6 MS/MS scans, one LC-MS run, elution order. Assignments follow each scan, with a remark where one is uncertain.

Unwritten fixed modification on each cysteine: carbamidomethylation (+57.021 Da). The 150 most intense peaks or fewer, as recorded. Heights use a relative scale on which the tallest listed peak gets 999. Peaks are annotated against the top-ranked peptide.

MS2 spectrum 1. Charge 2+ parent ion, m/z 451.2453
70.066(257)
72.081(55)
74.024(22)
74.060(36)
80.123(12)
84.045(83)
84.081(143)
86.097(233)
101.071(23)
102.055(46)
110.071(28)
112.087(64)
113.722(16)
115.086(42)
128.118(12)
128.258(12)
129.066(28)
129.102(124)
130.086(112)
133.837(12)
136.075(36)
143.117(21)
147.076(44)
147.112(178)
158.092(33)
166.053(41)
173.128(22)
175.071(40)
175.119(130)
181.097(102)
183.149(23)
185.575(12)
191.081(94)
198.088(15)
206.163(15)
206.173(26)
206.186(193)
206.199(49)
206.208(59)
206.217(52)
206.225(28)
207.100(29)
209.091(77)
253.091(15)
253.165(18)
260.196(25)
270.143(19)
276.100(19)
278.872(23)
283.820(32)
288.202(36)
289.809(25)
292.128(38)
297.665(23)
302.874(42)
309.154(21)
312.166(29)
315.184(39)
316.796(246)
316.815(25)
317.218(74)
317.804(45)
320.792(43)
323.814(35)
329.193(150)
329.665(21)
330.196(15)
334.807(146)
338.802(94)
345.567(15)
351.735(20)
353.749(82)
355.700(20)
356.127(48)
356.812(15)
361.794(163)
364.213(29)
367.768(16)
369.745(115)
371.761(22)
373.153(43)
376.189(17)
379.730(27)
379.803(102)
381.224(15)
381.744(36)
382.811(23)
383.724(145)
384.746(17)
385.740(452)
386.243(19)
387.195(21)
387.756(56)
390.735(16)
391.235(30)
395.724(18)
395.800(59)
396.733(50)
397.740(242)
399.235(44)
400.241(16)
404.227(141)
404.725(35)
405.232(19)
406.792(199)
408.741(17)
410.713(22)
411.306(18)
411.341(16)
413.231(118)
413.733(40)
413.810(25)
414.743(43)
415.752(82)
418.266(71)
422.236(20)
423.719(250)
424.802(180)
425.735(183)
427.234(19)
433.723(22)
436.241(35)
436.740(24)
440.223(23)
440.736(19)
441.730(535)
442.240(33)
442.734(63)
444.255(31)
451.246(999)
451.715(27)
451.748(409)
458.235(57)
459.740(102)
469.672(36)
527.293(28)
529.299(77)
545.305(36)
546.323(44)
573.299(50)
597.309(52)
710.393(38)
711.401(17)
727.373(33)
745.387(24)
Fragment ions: 175.12 is y1; 329.19 is y3; 458.24 is y4; 364.21 is y6^2; 175.07 is b2; 444.26 is b4; 573.30 is b5; 727.37 is b7; 158.09 is y1-NH3; 312.17 is y3-NH3; 440.22 is y4-H2O; 597.31 is y5-NH3; 710.39 is y6-NH3; 355.70 is y6-NH3^2; 270.14 is b3-H2O; 427.23 is b4-NH3; 147.08 is a2; 545.31 is a5; 442.24 is prec-H2O^2; 451.25 is prec^2; 70.07 is immonium P; 84.05 is immonium E-H2O; 86.10 is immonium L/I; 102.06 is immonium E; 112.09 is immonium R-NH3; 330.20 is y3 13C; 451.75 is prec^2 13C; 711.40 is y6-NH3 13C
Best candidate: SSLREPGR [probable, 90%]
Theoretical neutral mass: 900.4777 Da; Bonds covered: 4 of 7; Source protein: Plakophilin-2 (Pkp2, Q9CQ73); Protein positions: 268-275; Precursor neutral mass: 900.476 Da

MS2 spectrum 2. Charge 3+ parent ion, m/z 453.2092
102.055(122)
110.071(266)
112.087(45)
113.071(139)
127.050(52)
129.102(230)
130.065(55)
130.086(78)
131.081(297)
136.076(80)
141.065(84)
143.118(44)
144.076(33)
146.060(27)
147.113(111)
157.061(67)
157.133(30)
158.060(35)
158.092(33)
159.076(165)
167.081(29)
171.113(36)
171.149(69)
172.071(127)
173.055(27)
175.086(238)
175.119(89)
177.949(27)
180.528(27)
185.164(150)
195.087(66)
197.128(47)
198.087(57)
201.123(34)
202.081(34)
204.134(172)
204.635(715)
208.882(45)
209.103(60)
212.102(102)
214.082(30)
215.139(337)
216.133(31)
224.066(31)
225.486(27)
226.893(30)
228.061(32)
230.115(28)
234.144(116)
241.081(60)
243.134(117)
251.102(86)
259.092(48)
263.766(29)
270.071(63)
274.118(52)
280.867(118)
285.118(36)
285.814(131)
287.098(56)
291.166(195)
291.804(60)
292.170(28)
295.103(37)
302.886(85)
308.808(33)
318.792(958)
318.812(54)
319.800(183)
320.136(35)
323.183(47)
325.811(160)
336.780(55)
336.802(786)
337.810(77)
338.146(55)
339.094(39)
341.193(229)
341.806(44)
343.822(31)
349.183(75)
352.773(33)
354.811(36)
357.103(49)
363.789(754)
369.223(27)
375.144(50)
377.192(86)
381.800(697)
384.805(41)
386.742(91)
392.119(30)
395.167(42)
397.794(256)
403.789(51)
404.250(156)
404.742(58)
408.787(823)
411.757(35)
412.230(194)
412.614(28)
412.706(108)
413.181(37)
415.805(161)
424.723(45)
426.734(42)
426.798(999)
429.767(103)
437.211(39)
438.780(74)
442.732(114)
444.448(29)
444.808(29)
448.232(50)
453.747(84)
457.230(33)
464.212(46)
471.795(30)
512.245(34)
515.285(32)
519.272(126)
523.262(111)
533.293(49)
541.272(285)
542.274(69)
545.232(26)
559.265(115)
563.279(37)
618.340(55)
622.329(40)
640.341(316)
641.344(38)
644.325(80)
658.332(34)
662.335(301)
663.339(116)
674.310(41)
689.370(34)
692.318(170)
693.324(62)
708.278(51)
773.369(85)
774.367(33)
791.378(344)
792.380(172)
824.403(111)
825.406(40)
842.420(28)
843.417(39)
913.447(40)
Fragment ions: nothing assigned
Best candidate: unidentified
Precursor neutral mass: 1356.606 Da

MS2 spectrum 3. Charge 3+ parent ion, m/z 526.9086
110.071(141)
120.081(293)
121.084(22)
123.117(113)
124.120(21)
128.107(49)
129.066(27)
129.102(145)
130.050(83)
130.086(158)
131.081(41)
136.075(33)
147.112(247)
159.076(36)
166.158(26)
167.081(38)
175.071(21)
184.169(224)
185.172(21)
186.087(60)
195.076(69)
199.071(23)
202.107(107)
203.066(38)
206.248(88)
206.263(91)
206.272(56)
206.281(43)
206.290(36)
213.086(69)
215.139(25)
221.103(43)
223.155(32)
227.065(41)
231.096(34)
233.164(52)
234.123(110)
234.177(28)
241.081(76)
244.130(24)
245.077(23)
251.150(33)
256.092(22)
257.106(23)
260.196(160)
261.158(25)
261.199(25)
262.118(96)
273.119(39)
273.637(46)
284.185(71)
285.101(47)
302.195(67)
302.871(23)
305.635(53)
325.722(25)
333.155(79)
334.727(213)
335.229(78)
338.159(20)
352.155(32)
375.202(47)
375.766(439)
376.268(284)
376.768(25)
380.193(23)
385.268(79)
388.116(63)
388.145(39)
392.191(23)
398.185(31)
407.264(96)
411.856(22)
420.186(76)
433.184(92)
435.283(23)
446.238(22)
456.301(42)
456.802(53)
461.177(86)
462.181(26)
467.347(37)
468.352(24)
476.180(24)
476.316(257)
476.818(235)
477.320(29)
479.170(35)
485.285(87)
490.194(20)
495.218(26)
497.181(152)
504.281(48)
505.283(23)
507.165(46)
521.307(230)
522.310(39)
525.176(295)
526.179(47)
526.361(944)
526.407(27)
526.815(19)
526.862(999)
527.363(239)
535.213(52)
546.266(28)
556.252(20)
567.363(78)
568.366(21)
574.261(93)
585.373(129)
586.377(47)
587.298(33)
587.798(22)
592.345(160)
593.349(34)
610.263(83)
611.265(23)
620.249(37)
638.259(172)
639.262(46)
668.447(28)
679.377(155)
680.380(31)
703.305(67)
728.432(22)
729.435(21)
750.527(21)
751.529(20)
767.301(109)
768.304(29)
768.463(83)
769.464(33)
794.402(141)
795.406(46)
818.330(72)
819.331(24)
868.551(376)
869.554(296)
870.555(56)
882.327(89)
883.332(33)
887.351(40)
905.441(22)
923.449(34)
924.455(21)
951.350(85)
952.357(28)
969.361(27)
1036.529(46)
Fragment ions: 147.11 is y1; 260.20 is y2; 407.26 is y3; 521.31 is y4; 261.16 is y4^2; 592.35 is y5; 679.38 is y6; 794.40 is y7; 923.45 is y8; 1036.53 is y9; 587.30 is y10^2; 129.10 is y1-H2O; 130.09 is y1-NH3; 504.28 is y4-NH3; 905.44 is y8-H2O; 241.08 is b2-H2O; 388.12 is b3-H2O; 525.18 is b4-H2O; 638.26 is b5-H2O; 767.30 is b6-H2O; 882.33 is b7-H2O; 969.36 is b8-H2O; 231.10 is a2; 273.12 is internal SAN; 333.16 is internal ANF; 375.20 is internal NFI; 380.19 is internal HLE; 388.15 is internal DSAN; 398.19 is internal M(ox)HL; 420.19 is internal SANF; 446.24 is internal ANFI; 495.22 is internal HLED; 110.07 is immonium H; 120.08 is immonium F; 121.08 is immonium F 13C; 261.20 is y2 13C; 505.28 is y4-NH3 13C; 522.31 is y4 13C; 526.18 is b4-H2O 13C; 587.80 is y10^2 13C; 593.35 is y5 13C; 639.26 is b5-H2O 13C; 680.38 is y6 13C; 768.30 is b6-H2O 13C; 795.41 is y7 13C; 883.33 is b7-H2O 13C; 924.46 is y8 13C
Best candidate: EEM(ox)HLEDSANFIK [confident, 99%]
Theoretical neutral mass: 1577.7032 Da; Bonds covered: 10 of 12; Source protein: Sarcoplasmic/endoplasmic reticulum calcium ATPase 2 (Atp2a2, O55143); Protein positions: 573-585; Precursor neutral mass: 1577.704 Da

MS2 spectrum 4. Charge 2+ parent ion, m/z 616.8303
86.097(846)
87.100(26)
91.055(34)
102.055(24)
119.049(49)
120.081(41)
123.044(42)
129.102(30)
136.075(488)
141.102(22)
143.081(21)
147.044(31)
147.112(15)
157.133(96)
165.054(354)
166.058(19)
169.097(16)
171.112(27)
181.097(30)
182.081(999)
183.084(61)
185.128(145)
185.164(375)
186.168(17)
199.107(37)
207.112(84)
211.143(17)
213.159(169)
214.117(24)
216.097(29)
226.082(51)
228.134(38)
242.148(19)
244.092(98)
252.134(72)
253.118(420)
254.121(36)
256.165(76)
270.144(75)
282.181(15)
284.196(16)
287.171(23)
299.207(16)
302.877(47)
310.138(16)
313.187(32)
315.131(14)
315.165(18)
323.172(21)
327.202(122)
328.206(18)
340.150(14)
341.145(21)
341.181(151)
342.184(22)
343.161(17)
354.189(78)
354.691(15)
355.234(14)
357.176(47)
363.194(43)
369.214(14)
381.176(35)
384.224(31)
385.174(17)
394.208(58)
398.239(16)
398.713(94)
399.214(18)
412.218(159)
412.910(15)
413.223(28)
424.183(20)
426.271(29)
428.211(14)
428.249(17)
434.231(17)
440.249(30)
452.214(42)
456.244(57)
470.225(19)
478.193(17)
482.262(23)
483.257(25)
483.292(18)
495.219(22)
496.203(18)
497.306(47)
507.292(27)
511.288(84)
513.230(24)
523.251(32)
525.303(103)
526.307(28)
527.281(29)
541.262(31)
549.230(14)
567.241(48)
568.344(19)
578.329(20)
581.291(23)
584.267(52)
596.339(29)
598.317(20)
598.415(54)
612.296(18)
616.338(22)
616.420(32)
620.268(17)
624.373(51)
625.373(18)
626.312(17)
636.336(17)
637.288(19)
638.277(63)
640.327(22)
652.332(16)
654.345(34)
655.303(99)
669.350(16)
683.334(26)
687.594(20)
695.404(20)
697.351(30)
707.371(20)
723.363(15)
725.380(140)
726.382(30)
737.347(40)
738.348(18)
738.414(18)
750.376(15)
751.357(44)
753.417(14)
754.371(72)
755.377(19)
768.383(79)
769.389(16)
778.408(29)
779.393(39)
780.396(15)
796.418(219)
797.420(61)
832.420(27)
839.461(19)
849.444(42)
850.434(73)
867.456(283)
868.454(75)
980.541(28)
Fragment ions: 636.34 is y5; 707.37 is y6; 354.19 is y6^2; 778.41 is y7; 849.44 is y8; 143.08 is b2; 214.12 is b3; 313.19 is b4; 384.22 is b5; 832.42 is y8-NH3; 354.69 is y6^2 13C
Best candidate: AAAVAAAAAM(ox)RSR [probable, 90%]
Theoretical neutral mass: 1231.6455 Da; Bonds covered: 7 of 12; Source protein: Methylmalonate-semialdehyde/malonate-semialdehyde dehydrogenase [acylating], mitochondrial (Aldh6a1, Q9EQ20); Protein positions: 2-14; Precursor neutral mass: 1231.646 Da

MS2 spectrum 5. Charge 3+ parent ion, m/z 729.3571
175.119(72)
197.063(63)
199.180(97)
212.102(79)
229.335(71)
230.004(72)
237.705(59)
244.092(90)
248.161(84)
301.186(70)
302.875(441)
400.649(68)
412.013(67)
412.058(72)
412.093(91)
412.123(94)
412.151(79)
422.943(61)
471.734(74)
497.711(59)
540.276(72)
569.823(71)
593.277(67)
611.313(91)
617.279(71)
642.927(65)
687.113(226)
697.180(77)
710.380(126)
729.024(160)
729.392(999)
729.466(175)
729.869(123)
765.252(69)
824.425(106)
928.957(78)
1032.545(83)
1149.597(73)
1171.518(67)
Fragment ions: nothing assigned
Best candidate: none found
Precursor neutral mass: 2185.049 Da

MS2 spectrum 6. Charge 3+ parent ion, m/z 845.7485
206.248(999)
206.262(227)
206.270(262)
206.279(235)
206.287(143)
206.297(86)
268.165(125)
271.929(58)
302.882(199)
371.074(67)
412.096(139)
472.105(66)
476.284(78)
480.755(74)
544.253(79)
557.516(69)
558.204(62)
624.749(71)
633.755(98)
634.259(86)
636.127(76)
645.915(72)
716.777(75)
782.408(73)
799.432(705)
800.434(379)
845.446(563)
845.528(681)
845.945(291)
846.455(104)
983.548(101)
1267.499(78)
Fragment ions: nothing assigned
Best candidate: no reliable match
Precursor neutral mass: 2534.224 Da

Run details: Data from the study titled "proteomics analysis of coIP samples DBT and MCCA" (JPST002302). Source organism: Mus musculus. The sample: treatment: IgG control pull-down. Proteins were cut into peptides with trypsin. Fragmentation by HCD; spectra measured on Q Exactive.